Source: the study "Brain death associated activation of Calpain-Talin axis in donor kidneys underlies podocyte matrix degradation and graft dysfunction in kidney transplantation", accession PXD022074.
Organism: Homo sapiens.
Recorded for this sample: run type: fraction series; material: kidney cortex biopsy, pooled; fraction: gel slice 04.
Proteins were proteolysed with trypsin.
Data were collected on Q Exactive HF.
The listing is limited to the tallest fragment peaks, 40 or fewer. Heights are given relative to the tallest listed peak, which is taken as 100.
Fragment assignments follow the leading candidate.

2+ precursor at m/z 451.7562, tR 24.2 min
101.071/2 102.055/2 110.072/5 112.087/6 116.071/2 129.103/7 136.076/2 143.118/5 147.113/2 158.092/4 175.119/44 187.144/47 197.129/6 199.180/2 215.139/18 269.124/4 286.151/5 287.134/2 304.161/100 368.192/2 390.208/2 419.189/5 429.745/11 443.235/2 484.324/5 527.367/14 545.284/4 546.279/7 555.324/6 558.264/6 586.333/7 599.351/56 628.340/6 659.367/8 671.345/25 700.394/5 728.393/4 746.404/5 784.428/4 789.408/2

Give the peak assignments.
175.119 (y1); 304.161 (y2); 419.189 (y3); 215.139 (b2); 484.324 (b4); 599.351 (b5); 728.393 (b6); 158.092 (y1-NH3); 286.151 (y2-H2O); 287.134 (y2-NH3); 558.264 (y4-NH3); 671.345 (y5-NH3); 784.428 (y6-NH3); 197.129 (b2-H2O); 187.144 (a2); 700.394 (a6); 102.055 (imm(E)); 112.087 (imm(R-NH3))

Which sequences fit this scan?
TLLRDER (confidence 0.95)

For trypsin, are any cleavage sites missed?
Missed sites: 1, after R4.

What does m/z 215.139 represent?
The ion b2 gives the peak at m/z 215.139; it corresponds to the first 2 residues (TL), charge 1+.